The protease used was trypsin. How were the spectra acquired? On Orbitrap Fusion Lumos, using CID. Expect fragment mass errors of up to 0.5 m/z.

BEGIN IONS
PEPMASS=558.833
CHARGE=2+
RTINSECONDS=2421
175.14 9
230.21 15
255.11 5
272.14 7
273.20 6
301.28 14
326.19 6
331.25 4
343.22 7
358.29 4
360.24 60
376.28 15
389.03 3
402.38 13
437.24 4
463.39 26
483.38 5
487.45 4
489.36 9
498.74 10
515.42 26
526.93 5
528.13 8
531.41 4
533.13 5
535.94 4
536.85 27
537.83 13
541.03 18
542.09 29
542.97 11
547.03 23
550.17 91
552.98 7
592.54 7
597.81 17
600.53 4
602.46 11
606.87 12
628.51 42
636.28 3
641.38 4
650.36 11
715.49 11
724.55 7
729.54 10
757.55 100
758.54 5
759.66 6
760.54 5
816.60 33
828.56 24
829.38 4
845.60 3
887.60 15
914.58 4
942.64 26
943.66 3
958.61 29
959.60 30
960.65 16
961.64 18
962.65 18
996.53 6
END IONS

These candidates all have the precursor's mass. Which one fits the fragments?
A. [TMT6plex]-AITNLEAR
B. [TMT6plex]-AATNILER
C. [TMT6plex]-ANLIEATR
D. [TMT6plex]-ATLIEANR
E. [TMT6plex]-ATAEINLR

Answer: D
Matched b and y ions: 6 for A, 4 for B, 6 for C, 14 for D and 10 for E.

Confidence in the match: 99%
Ion assignments: 175.14 [y1], 360.24 [y3], 489.36 [y4], 602.46 [y5], 715.49 [y6], 358.29 [y6++], 816.60 [y7], 301.28 [b1], 402.38 [b2], 515.42 [b3], 628.51 [b4], 757.55 [b5], 828.56 [b6], 942.64 [b7], 272.14 [y2-NH3], 343.22 [y3-NH3], 487.45 [a3], 600.53 [a4], 729.54 [a5], 914.58 [a7], 550.17 [prec-H2O++], 758.54 [b5 iso1], 829.38 [b6 iso1], 943.66 [b7 iso1]